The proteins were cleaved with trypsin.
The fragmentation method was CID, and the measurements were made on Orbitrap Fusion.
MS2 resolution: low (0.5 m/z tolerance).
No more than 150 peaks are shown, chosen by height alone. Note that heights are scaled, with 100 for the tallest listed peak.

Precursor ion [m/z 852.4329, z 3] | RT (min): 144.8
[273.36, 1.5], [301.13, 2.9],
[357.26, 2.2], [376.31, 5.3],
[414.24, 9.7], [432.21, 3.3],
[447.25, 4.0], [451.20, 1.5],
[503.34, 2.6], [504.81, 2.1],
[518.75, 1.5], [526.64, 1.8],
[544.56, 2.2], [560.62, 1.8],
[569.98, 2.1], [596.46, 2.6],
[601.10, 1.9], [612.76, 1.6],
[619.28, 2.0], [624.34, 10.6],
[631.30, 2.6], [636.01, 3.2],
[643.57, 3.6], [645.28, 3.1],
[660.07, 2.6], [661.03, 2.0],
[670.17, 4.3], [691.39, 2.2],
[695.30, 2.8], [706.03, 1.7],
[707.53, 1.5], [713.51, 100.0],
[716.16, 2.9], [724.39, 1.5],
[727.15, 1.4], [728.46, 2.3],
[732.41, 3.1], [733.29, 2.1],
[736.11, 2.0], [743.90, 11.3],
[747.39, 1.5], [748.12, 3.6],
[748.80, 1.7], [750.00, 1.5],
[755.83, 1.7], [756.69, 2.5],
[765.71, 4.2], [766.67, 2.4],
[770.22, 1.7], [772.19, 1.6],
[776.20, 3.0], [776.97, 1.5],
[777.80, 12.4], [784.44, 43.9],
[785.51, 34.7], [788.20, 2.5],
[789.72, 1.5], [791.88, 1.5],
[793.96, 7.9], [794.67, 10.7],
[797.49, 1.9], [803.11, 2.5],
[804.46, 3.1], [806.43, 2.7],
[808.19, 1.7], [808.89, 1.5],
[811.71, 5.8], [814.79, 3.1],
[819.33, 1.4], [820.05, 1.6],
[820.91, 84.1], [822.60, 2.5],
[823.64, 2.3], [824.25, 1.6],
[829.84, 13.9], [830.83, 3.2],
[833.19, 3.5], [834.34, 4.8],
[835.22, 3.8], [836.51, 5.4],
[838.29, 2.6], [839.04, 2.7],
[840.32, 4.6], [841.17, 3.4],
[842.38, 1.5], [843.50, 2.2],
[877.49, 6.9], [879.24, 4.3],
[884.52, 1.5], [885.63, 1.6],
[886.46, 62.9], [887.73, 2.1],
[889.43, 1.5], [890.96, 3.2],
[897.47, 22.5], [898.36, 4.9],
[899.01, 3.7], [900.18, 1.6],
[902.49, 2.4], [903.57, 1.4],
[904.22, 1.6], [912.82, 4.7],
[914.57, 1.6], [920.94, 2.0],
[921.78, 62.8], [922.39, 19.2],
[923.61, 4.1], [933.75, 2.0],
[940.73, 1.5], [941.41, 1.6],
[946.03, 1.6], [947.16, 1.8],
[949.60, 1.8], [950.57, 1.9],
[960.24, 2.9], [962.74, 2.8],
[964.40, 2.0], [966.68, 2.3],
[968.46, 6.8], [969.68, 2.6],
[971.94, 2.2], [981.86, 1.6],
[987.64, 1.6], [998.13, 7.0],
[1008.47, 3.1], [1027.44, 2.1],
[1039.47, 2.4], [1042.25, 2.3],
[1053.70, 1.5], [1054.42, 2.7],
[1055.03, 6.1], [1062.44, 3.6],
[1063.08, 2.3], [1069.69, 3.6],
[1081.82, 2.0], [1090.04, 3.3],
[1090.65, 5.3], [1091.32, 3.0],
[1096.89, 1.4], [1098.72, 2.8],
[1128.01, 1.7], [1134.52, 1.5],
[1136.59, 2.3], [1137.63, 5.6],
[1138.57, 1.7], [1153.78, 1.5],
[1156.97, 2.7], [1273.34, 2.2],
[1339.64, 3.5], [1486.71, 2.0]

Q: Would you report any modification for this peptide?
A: Yes. Modification entry: a TMT 6/10/11-plex tag on the N-terminus.

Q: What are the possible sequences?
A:
1. [+229.1629]-ADQTSFEESDFTALAPLAGSLR (0.99)

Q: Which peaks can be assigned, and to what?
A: 713.51 y7, 820.91 b13-H2O^2+, 886.46 b14^2+, 921.78 b15^2+, 784.44 y8, 897.47 y9, 829.84 b13^2+, 743.90 b11^2+, 794.67 b12^2+, 414.24 y4-H2O, 968.46 y10, 1137.63 b8, 898.36 y9 M+1, 1069.69 y11, 1339.64 b10, 432.21 y4, 645.28 b4, 1008.47 b7, 732.41 b5, 301.13 b1, 839.04 y16^2+, 503.34 y5, 1138.57 b8 M+1